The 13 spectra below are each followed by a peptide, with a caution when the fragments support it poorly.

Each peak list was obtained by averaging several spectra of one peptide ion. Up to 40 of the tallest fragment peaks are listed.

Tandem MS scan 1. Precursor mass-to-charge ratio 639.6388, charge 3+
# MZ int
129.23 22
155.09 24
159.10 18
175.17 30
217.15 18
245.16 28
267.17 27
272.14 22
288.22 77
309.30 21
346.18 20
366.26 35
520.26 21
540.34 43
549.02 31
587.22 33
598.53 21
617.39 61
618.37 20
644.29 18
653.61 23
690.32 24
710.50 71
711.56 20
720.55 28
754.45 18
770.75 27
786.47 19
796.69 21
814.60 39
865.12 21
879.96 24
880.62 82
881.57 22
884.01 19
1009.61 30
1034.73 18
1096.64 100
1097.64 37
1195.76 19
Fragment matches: y1 at 175.17, y2 at 288.22, y4 at 540.34, y6 at 710.50, y8 at 880.62, y9 at 1009.61, y10 at 1096.64, y10^2 at 549.02, y10^3 at 366.26, y11 at 1195.76, y11^2 at 598.53, y13^2 at 720.55, y14^2 at 770.75, y15^2 at 814.60, y16^2 at 879.96, y16^3 at 587.22, b2 at 159.10, b3-H2O at 272.14, y6 isotope at 711.56, y8 isotope at 881.57, y10 isotope at 1097.64
Call: GTMSTDEVSEGLGLHDLR
Probability correct: 99%

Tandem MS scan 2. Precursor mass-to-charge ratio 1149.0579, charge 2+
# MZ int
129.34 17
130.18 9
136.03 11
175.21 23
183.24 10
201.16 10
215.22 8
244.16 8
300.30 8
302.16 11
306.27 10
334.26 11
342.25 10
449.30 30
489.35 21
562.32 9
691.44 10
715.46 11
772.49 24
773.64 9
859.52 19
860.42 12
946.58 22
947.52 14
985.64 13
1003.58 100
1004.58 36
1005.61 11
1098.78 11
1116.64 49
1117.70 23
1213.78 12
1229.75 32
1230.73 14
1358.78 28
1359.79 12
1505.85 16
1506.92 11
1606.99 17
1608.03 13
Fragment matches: y1 at 175.21, y5 at 489.35, y7 at 715.46, y8 at 772.49, y9 at 859.52, y10 at 946.58, y11 at 1003.58, y12 at 1116.64, y13 at 1229.75, y14 at 1358.78, y15 at 1505.85, y16 at 1606.99, b2 at 334.26, b3 at 449.30, b4 at 562.32, b5 at 691.44, y11-H2O at 985.64, a2 at 306.27, y8 isotope at 773.64, y9 isotope at 860.42, y10 isotope at 947.52, y11 isotope at 1004.58, y12 isotope at 1117.70, y13 isotope at 1230.73, y14 isotope at 1359.79, y15 isotope at 1506.92, y16 isotope at 1608.03
Call: FWDLETFELIGSSGPEGTGVR
Probability correct: 99%

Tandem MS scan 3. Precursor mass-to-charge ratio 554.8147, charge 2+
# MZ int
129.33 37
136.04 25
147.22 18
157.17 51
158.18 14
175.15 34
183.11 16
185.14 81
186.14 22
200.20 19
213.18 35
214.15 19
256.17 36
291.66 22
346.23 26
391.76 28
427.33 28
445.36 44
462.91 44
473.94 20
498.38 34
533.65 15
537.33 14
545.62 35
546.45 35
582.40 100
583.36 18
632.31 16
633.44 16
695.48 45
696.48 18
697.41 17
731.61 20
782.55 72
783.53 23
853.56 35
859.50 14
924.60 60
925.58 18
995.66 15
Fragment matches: y1 at 175.15, y3 at 346.23, y4 at 445.36, y5 at 582.40, y5^2 at 291.66, y6 at 695.48, y7 at 782.55, y7^2 at 391.76, y8 at 853.56, y9 at 924.60, y9^2 at 462.91, y10 at 995.66, y10^2 at 498.38, b2 at 185.14, b3 at 256.17, b9-H2O at 859.50, a2 at 157.17, y4-H2O or y8^2 at 427.33, p-H2O^2 at 545.62, y5 isotope at 583.36, y6 isotope at 696.48, y7 isotope at 783.53, y9 isotope at 925.58
Call: LAAASIHVNGR
Probability correct: 99%

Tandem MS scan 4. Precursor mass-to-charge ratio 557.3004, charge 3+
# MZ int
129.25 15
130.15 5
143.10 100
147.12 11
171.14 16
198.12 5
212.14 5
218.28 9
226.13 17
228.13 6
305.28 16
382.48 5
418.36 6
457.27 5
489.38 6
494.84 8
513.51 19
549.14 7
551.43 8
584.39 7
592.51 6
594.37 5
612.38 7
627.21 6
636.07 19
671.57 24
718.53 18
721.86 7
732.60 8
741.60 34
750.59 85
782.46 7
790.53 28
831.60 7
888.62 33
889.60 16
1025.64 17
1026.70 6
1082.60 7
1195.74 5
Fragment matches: y1 at 147.12, y2 at 218.28, y3 at 305.28, y4 at 418.36, y5 at 489.38, y8 at 718.53, y9 at 831.60, y10 at 888.62, y11 at 1025.64, y11^2 at 513.51, y12^2 at 549.14, y13^2 at 592.51, y14^2 at 636.07, y15^2 at 671.57, y16^2 at 721.86, y17^2 at 750.59, b2 at 171.14, b3 at 228.13, b9 at 782.46, y1-H2O at 129.25, y17-H2O^2 at 741.60, a2 at 143.10, p-H2O^3 at 551.43, y10 isotope at 889.60, y11 isotope at 1026.70
Call: GIGTASSAHGLGTAALSAK
Probability correct: 99%

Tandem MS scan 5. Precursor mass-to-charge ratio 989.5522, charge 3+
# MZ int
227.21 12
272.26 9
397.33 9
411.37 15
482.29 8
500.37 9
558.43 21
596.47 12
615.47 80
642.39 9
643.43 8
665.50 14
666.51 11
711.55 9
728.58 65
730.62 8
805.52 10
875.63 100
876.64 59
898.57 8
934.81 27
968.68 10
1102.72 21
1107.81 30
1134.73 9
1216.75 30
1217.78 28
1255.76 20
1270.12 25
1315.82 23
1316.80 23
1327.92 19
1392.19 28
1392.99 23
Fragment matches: y6 at 558.43, y7 at 615.47, y8 at 728.58, y9 at 875.63, y11 at 1102.72, y12 at 1216.75, y13 at 1315.82, y18^2 at 934.81, y27^2 at 1392.19, b4 at 411.37, b12 at 1255.76, y8-NH3 or b14-H2O^2 at 711.55, y9 isotope at 876.64, y12 isotope at 1217.78, y13 isotope at 1316.80
Call: IALISDAANTERPSLVVNNLFIGGALAAR
Probability correct: 90%

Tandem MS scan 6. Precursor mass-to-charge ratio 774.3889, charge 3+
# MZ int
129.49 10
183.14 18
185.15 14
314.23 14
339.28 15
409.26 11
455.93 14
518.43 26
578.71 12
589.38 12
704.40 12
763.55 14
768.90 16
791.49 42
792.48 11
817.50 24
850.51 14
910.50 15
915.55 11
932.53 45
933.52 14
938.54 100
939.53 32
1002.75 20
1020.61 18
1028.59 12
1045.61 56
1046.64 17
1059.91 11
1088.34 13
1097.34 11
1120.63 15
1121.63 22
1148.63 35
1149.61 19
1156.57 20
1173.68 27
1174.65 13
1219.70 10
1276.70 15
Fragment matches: y5 at 589.38, y6 at 704.40, y7 at 817.50, y7^2 at 409.26, y8 at 932.53, y9 at 1045.61, y10 at 1173.68, b6 at 791.49, b7 at 938.54, b8^2 at 518.43, b9 at 1148.63, b10 at 1276.70, b16^2 at 1002.75, b17^2 at 1059.91, b18^2 at 1088.34, y8-NH3 at 915.55, y9-NH3 at 1028.59, a7 at 910.50, b6 isotope at 792.48, y8 isotope at 933.52, b7 isotope at 939.53, y9 isotope at 1046.64, b9 isotope at 1149.61, y10 isotope at 1174.65
Call: INDRYEFPLQLDLDRDNGK
Probability correct: 99%

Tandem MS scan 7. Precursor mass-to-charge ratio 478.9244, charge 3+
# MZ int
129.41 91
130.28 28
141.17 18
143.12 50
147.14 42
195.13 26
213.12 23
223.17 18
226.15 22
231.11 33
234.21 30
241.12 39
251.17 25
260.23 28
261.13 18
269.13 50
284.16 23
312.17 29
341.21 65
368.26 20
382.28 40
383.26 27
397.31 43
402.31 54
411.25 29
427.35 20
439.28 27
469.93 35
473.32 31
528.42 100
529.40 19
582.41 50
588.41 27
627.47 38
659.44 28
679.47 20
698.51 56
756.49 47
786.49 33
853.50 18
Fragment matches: y1 at 147.14, y2 at 234.21, y4 at 402.31, y5 at 473.32, y6 at 588.41, y7 at 659.44, y8 at 756.49, y9 at 853.50, y9^2 at 427.35, b5 at 582.41, b6 at 679.47
Call: KLPQDPPADAPASK
Probability correct: 99%

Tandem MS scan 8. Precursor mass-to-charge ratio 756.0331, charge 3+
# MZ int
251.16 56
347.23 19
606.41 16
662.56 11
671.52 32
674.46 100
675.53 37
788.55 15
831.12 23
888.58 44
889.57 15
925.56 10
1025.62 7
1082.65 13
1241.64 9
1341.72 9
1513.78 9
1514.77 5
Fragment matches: y6 at 674.46, y8 at 888.58, y9 at 1025.62, y10 at 1082.65, y13 at 1341.72, y13^2 at 671.52, y15 at 1513.78, y16^2 at 831.12, b2 at 251.16, b6 at 606.41, b9 at 925.56, b13 at 1241.64, y13-H2O^2 at 662.56, b3-H2O at 347.23, y6 isotope at 675.53, y8 isotope at 889.57, y15 isotope at 1514.77
Call: HLNAGIFGN[Deamidated]GSDGHTLPSEVSR
Probability correct: 90%

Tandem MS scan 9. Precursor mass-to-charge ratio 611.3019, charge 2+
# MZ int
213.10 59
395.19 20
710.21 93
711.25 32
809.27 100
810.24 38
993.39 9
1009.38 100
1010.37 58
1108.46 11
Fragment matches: y6 at 710.21, y7 at 809.27, y9 at 1009.38, y10 at 1108.46, b2 at 213.10, b4-H2O at 395.19, y6 isotope at 711.25, y7 isotope at 810.24, y9 isotope at 1010.37
Call: IVTVVGC[Carbamidomethyl]C[Carbamidomethyl]GEK
Probability correct: 90%

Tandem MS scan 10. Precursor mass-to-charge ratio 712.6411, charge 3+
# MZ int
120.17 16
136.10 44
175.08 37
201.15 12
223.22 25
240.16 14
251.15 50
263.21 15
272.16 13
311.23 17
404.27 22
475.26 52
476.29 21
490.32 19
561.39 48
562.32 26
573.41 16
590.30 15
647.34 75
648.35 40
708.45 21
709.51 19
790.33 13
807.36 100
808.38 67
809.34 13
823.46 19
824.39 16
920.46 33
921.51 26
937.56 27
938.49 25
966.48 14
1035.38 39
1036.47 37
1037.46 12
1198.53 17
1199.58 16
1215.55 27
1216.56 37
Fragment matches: y1 at 175.08, y3 at 404.27, y4 at 475.26, y5 at 590.30, y6 at 647.34, y7 at 807.36, y8 at 920.46, y9 at 1035.38, y10 at 1198.53, b2 at 251.15, b5 at 490.32, b6 at 561.39, b7 at 708.45, b8 at 823.46, b11 at 1216.56, y2-H2O at 272.16, y7-NH3 at 790.33, a2 at 223.22, Imm-F at 120.17, Imm-Y at 136.10, y4 isotope at 476.29, y6 isotope at 648.35, y7 isotope at 808.38
Call: HLPAAAFDN[Deamidated]YDIC[Carbamidomethyl]GDANDR
Probability correct: 99%

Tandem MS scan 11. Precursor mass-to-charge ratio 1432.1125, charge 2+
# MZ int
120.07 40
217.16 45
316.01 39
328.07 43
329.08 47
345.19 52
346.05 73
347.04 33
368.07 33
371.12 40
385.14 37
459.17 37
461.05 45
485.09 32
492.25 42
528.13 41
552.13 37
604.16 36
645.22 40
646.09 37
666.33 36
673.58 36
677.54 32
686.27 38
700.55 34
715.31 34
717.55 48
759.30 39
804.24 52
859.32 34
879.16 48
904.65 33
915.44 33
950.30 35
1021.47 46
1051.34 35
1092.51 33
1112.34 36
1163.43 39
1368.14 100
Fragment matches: y11 at 1112.34, b4 at 492.25, b9 at 879.16, b10 at 950.30, b11 at 1021.47, b12 at 1092.51, b13 at 1163.43, b2-H2O at 217.16, b3-H2O at 346.05, b8-H2O at 804.24
Call: FSEQSATAGAAAADPFASAGAAADDDDLYS
Probability correct: 60%

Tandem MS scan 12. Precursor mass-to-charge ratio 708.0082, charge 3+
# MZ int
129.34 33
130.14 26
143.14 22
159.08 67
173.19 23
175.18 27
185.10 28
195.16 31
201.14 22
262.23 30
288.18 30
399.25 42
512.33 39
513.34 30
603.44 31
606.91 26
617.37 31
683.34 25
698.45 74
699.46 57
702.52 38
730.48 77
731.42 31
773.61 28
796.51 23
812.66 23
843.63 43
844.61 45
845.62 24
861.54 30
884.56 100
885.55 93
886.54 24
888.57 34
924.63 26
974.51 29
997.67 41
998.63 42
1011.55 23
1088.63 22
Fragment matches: y1 at 175.18, y2 at 262.23, y3 at 399.25, y4 at 512.33, y5 at 698.45, y6 at 884.56, y7 at 997.67, b2 at 195.16, b7 at 683.34, b8 at 796.51, b17^2 at 974.51, Imm-W at 159.08
Call: GHDDGNSLTN[Deamidated]LLWWLHSR
Probability correct: 90%
Runners-up: GHDDGN[Deamidated]SLTNLLWWLHSR (10%)
The fragments leave the site open.

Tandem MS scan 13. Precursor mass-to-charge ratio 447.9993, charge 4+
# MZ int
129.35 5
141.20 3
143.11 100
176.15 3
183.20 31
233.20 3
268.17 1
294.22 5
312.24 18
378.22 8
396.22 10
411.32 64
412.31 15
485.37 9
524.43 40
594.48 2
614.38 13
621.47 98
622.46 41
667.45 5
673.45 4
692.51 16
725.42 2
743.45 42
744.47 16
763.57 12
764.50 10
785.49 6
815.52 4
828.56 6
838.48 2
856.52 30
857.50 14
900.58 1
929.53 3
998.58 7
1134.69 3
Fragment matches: y2 at 312.24, y3 at 411.32, y4 at 524.43, y5 at 621.47, y6 at 692.51, y7 at 763.57, y10 at 1134.69, y2-H2O at 294.22, a2 at 143.11, a9 at 998.58, y3 isotope at 412.31, y5 isotope at 622.46
Call: GLAYLHEEIAAPIVHR
Probability correct: 90%

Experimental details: Sample from Zea mays. The fragments were produced by HCD. MS2 resolution: low (0.5 m/z tolerance).